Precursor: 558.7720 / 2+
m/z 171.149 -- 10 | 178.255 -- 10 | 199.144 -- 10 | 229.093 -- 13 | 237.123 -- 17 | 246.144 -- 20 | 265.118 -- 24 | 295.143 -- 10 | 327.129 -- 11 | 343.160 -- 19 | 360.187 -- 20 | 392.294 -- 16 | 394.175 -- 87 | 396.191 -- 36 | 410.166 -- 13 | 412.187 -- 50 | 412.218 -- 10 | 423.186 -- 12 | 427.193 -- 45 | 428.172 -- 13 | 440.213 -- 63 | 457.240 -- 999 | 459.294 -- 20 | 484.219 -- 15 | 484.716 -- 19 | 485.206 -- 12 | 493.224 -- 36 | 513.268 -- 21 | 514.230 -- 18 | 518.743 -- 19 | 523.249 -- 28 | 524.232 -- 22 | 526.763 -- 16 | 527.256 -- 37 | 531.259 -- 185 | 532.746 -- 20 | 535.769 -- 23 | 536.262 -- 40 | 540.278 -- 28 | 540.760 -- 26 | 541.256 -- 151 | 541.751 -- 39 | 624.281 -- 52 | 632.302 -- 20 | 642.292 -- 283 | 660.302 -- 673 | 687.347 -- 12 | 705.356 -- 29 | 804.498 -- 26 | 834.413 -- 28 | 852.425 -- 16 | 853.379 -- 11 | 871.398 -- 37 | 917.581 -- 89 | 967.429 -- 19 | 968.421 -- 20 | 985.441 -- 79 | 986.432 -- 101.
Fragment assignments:
| m/z | ion |
|---|---|
| 246.144 | y2 |
| 360.187 | y3 |
| 457.240 | y4 |
| 705.356 | y6 |
| 852.425 | y7 |
| 265.118 | b2 |
| 412.187 | b3 |
| 660.302 | b5 |
| 871.398 | b7 |
| 985.441 | b8 |
| 343.160 | y3-NH3 |
| 440.213 | y4-NH3 |
| 540.278 | y5-H2O |
| 541.256 | y5-NH3 |
| 687.347 | y6-H2O |
| 834.413 | y7-H2O |
| 394.175 | b3-H2O |
| 642.292 | b5-H2O |
| 967.429 | b8-H2O |
| 968.421 | b8-NH3 |
| 237.123 | a2 |
| 229.093 | internal NN |
| 295.143 | internal FF |
| 396.191 | internal TFF |
| 427.193 | internal TPNN |
Match: YTFFTPNNI
Match confidence: 99%
Modifications: none | Calculated monoisotopic mass: 1115.5288 Da | Precursor error: +0.6 ppm | Matched intensity: 73% | Cleavages seen: 6 of 8 | Protein: Probable ATP-dependent RNA helicase DDX5 (DDX5, P17844) | Location: 442-450 | Neutral mass: 1115.529 Da

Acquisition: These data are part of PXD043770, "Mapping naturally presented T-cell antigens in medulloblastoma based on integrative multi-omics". The sample originates from Homo sapiens. The sample: material: brain tumor tissue; clinical group: medulloblastoma; extract: HLA class I immunoprecipitation (W6/32). Enzyme field: none; sample not digested. Acquisition: CID on Orbitrap Fusion Lumos.